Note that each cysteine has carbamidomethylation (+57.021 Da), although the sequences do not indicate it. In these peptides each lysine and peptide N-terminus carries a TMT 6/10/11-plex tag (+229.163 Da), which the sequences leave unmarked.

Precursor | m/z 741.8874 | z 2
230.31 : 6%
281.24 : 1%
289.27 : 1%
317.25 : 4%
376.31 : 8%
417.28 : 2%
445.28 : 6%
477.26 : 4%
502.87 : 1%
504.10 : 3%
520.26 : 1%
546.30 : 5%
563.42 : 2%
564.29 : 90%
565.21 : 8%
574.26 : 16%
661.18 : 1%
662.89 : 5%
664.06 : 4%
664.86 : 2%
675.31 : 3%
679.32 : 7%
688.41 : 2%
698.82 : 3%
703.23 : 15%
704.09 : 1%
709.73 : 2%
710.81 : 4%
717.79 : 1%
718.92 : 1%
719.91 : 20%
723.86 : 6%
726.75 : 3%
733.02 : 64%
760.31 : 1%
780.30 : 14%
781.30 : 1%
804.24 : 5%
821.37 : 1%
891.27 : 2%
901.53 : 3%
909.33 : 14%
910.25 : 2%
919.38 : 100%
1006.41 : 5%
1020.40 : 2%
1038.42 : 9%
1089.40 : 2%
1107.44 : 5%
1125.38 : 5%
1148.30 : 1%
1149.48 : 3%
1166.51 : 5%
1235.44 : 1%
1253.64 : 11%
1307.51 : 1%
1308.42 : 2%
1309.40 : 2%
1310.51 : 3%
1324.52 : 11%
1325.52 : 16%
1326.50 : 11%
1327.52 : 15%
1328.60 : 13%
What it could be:
1) SQEETDSTK: near certain, 99%
Mods: only the fixed ones
Chemical formula: C55[13C]8H105N13[15N]2O25
Precursor mass error: -0.9 ppm
Measured neutral mass: 1481.760 Da
Residues the ladder does not order: none
Matched peaks: 317.25 is b1, 376.31 is y1, 445.28 is b2, 477.26 is y2, 564.29 is y3, 565.21 is y3+i, 574.26 is b3, 675.31 is a4, 679.32 is y4, 703.23 is b4, 704.09 is b4+i, 733.02 is precursor-H2O²⁺, 780.30 is y5, 781.30 is y5+i, 804.24 is b5, 909.33 is y6, 910.25 is y6+i, 919.38 is b6, 1006.41 is b7, 1038.42 is y7, 1089.40 is b8-H2O, 1107.44 is b8, 1149.48 is y8-NH3, 1166.51 is y8

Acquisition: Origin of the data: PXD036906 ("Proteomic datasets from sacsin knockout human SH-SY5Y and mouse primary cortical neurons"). This one is from Mus musculus. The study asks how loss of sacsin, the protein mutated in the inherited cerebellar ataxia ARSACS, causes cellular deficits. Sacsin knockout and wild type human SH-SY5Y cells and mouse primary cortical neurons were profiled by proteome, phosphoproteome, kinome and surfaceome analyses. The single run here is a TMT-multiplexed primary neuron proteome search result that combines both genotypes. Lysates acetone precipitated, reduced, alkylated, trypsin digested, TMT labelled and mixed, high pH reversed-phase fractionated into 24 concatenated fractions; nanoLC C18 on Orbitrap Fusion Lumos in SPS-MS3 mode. Digestion was done with trypsin. These are CID spectra. MS2 resolution: low (0.5 m/z tolerance).